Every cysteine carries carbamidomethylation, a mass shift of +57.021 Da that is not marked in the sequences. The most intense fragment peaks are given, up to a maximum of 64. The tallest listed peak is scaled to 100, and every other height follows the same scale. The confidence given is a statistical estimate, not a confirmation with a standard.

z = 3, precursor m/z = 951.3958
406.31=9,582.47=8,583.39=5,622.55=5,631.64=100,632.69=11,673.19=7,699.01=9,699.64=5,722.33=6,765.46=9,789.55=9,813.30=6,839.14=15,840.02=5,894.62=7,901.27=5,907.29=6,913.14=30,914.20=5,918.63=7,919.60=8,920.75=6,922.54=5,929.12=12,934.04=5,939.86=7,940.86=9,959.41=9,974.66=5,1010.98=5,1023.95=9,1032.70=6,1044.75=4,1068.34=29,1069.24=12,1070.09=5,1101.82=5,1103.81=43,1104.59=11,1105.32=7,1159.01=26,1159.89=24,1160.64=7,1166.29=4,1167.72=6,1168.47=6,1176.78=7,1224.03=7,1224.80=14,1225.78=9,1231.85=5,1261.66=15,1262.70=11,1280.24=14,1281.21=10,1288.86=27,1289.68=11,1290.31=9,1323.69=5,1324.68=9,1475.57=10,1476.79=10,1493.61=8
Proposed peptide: FEELQAAEEEFS[Phospho]TPPSS[Phospho]PVFHDAK, weak; FEELQAAEEEFST[Phospho]PPSS[Phospho]PVFHDAK, very weak; FEELQAAEEEFS[Phospho]TPPS[Phospho]SPVFHDAK, very weak; FEELQAAEEEFST[Phospho]PPS[Phospho]SPVFHDAK, very weak
These differ only in where the modification sits.
Precursor neutral mass: 2851.166 Da
Peak annotations for the leading candidate:
  406.31 b3
  582.47 y11-H3PO4²⁺
  631.64 y11²⁺
  765.46 y13²⁺
  789.55 b7
  813.30 y7
  839.14 y14²⁺
  1032.70 y17²⁺
  1068.34 y18²⁺
  1103.81 y19²⁺
  1167.72 y20²⁺
  1224.03 y21²⁺
  1261.66 y11
  1262.70 y11 13C
  1288.86 y22²⁺
  1323.69 b11
  1493.61 b13-H3PO4

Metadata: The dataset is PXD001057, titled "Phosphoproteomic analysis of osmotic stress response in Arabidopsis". Sample from Arabidopsis thaliana. Recorded for this sample: strain: Columbia-0; genotype: wild type; time: 10 d growth, 5 min treatment; medium: modified Murashige and Skoog liquid medium with 1% sucrose; extract: soluble fraction, phosphopeptides enriched by TiO2; fraction: SCX fraction 6. Measured on LTQ Orbitrap. Fragment masses are of low resolution, good to about 0.5 m/z.